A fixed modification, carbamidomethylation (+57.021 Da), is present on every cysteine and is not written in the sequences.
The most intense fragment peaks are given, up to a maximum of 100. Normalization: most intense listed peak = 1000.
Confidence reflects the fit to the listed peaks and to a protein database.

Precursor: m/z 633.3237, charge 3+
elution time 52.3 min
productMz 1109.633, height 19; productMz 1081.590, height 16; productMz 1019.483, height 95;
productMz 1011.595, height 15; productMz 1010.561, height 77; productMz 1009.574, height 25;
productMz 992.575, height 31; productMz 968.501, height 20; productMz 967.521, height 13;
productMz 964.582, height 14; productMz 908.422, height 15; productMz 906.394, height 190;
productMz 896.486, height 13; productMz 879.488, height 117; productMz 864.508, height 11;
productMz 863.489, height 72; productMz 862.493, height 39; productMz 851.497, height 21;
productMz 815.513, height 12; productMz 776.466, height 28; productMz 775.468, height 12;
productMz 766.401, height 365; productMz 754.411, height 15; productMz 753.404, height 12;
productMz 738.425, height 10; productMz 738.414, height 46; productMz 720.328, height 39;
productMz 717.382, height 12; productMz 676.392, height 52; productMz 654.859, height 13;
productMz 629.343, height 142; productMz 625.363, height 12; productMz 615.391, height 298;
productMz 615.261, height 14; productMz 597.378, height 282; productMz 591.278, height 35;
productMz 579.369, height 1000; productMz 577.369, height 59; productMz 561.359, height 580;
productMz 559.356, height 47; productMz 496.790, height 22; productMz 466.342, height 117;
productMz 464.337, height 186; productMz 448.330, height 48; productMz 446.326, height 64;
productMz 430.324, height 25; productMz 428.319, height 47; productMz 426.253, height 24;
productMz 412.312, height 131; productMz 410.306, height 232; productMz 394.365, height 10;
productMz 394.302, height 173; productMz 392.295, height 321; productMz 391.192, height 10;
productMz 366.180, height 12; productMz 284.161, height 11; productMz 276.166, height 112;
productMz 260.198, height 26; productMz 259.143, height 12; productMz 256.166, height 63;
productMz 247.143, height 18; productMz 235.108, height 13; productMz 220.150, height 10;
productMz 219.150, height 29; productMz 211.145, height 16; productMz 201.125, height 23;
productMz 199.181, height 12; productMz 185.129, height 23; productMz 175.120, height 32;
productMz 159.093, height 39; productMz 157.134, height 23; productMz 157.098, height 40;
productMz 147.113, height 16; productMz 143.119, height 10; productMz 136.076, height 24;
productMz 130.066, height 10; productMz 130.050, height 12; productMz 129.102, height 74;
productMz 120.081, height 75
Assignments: {"y1 +R": 175.120, "y2 +T": 276.166, "y3 +D": 391.192, "y5 +AE": 591.278, "y6 +E": 720.328, "y7 +W": 906.394, "y8 +I": 1019.483, "b5": 629.343, "b6 +H": 766.401, "b7 +L": 879.488, "b8 +I": 992.575, "b8^2": 496.790, "y2-17": 259.143, "a7": 851.497, "a8": 964.582, "int(LDH)": 366.180, "F immonium": 120.081, "W immonium": 159.093}
What it could be:
* RPFLDHLIWEAEDTR, 99%
Modified residues: none
Organism: Homo sapiens
Precursor neutral mass: 1896.949 Da

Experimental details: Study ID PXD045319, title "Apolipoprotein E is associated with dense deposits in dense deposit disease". The sample was sourced from Homo sapiens. Recorded for this sample: material: laser-microdissected glomeruli (FFPE kidney biopsy). Enzyme used for proteolysis: trypsin.